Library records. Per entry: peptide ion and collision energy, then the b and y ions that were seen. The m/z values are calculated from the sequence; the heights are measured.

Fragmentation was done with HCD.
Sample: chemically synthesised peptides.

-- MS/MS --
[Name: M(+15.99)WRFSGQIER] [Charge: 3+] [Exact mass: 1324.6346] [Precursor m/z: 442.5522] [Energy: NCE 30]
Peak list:
175.119|59.1 <y1>
209.126|6.8 <y3(2+)>
245.615|3.1 <b3(2+)>
273.156|11.4 <y4(2+)>
304.162|50.5 <y2>
319.149|1.0 <b4(2+)>
345.182|1.3 <y6(2+)>
362.665|1.0 <b5(2+)>
391.176|3.3 <b6(2+)>
417.246|100.0 <y3>
490.223|8.0 <b3>
496.767|48.9 <y8(2+)>
545.304|20.8 <y4>
589.807|51.4 <y9(2+)>
602.326|32.2 <y5>
637.292|4.5 <b4>
689.358|14.2 <y6>
724.324|4.0 <b5>
781.345|10.4 <b6>
836.426|11.3 <y7>
909.404|6.8 <b7>

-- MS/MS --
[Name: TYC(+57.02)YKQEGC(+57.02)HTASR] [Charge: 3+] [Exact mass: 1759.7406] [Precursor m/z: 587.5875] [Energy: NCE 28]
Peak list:
175.119|1.6 <y1>
262.151|1.4 <y2>
265.118|15.1 <b2>
286.151|6.9 <y5(2+)>
333.188|4.9 <y3>
366.166|2.0 <y6(2+)>
394.677|10.6 <y7(2+)>
425.149|6.4 <b3>
434.236|11.2 <y4>
459.198|1.8 <y8(2+)>
515.719|0.7 <b8(2+)>
523.228|5.5 <y9(2+)>
571.295|8.7 <y5>
587.275|29.9 <y10(2+)>
595.734|0.7 <b9(2+)>
664.263|3.4 <b10(2+)>
668.807|33.9 <y11(2+)>
714.787|2.2 <b11(2+)>
716.307|0.6 <b5>
731.325|3.1 <y6>
748.822|100.0 <y12(2+)>
788.347|4.6 <y7>
793.822|0.6 <b13(2+)>
830.354|5.3 <y13(2+)>
844.366|0.6 <b6>
917.389|3.9 <y8>
973.408|3.0 <b7>
1030.430|0.6 <b8>
1045.448|4.2 <y9>
1173.543|0.8 <y10>
1190.460|1.5 <b9>

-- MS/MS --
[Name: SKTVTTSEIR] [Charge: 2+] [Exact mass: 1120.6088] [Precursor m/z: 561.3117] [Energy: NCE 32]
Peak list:
175.119|5.9 <y1>
216.134|62.3 <b2>
288.203|14.5 <y2>
317.182|15.8 <b3>
416.250|8.6 <b4>
417.246|1.3 <y3>
504.278|6.2 <y4>
517.298|2.0 <b5>
517.796|11.5 <y9(2+)>
605.325|18.3 <y5>
706.373|54.5 <y6>
805.441|43.0 <y7>
834.420|2.1 <b8>
906.489|100.0 <y8>

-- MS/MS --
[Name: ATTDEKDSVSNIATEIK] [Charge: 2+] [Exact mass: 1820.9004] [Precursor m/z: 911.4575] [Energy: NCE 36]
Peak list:
147.113|83.1 <y1>
173.092|68.8 <b2>
260.197|100.0 <y2>
389.167|39.4 <b4>
389.239|29.4 <y3>
490.287|87.0 <y4>
518.209|23.4 <b5>
561.324|81.2 <y5>
574.757|8.1 <b11(2+)>
631.299|29.9 <b12(2+)>
646.304|14.0 <b6>
674.408|11.5 <y6>
717.341|33.3 <b14(2+)>
761.331|38.6 <b7>
788.451|8.9 <y7>
825.415|11.4 <y15(2+)>
848.363|15.2 <b8>
875.483|77.1 <y8>
947.432|24.1 <b9>
974.552|13.8 <y9>
1034.464|10.4 <b10>
1061.584|64.8 <y10>
1148.507|71.3 <b11>
1176.611|89.6 <y11>
1304.706|26.4 <y12>

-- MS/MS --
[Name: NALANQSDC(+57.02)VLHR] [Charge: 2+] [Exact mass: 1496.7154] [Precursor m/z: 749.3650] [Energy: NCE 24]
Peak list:
175.119|32.0 <y1>
186.087|39.2 <b2>
299.171|84.5 <b3>
312.178|36.3 <y2>
370.208|38.2 <b4>
425.262|33.0 <y3>
484.251|8.7 <b5>
524.330|7.4 <y4>
564.764|21.9 <y9(2+)>
600.283|53.9 <y10(2+)>
612.310|18.4 <b6>
656.825|100.0 <y11(2+)>
662.309|2.0 <b12(2+)>
684.361|31.5 <y5>
692.344|27.9 <y12(2+)>
699.342|4.1 <b7>
799.388|18.5 <y6>
814.369|10.0 <b8>
886.420|60.0 <y7>
1014.479|33.8 <y8>
1073.468|7.4 <b10>
1128.521|73.5 <y9>
1186.552|9.2 <b11>
1199.559|86.1 <y10>
1312.643|12.1 <y11>
1323.611|18.6 <b12>

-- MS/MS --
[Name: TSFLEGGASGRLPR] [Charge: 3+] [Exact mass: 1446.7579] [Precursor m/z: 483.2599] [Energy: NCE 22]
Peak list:
175.119|0.2 <y1>
189.087|18.2 <b2>
272.172|0.1 <y2>
299.693|0.2 <y5(2+)>
336.155|8.1 <b3>
343.209|0.2 <y6(2+)>
378.727|0.5 <y7(2+)>
407.238|2.8 <y8(2+)>
435.749|35.2 <y9(2+)>
449.239|3.6 <b4>
500.270|69.2 <y10(2+)>
556.812|67.3 <y11(2+)>
578.282|1.2 <b5>
630.346|100.0 <y12(2+)>
673.862|17.0 <y13(2+)>